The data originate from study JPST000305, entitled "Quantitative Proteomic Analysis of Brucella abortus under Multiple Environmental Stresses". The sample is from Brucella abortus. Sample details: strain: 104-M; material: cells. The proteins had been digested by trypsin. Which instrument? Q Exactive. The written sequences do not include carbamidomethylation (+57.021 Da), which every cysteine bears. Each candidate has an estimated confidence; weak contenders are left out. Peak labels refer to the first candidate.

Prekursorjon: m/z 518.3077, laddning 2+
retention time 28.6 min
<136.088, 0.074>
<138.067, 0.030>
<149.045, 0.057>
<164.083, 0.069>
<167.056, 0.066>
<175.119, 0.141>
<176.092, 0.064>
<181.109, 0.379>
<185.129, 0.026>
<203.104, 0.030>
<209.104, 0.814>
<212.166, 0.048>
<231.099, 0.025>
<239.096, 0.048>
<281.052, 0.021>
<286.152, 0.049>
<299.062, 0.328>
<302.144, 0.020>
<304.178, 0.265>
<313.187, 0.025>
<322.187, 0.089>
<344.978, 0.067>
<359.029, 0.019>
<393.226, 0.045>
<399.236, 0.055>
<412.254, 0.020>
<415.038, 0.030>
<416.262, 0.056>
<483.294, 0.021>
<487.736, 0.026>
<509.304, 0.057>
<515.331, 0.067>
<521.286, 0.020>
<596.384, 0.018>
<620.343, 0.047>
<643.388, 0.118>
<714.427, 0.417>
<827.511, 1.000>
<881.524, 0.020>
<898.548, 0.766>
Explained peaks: 175.119 [y(1)]; 416.262 [y(3)]; 515.331 [y(4)]; 643.388 [y(5)]; 714.427 [y(6)]; 827.511 [y(7)]; 898.548 [y(8)]; 209.104 [b(2)]; 322.187 [b(3)]; 393.226 [b(4)]; 521.286 [b(5)]; 286.152 [y(2)-NH3]; 399.236 [y(3)-NH3]; 881.524 [y(8)-NH3]; 304.178 [b(3)-H2O]; 181.109 [a(2)]; 509.304 [precursor-H2O^2]; 185.129 [int AL]; 313.187 [int LAQ]; 412.254 [int LAQV]
Match: HALAQVLQR
Est. probability: 0.99
Modifications: none | Calculated mass: 1034.5985 Da | Error: +2.3 ppm | Share of listed intensity explained: 80% | Cleavages seen: 7 of 8 | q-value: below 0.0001 | Protein match: Ribosome-binding factor A (rbfA, Q57A99) | Location: 26-34 | Protein's organism: Brucella abortus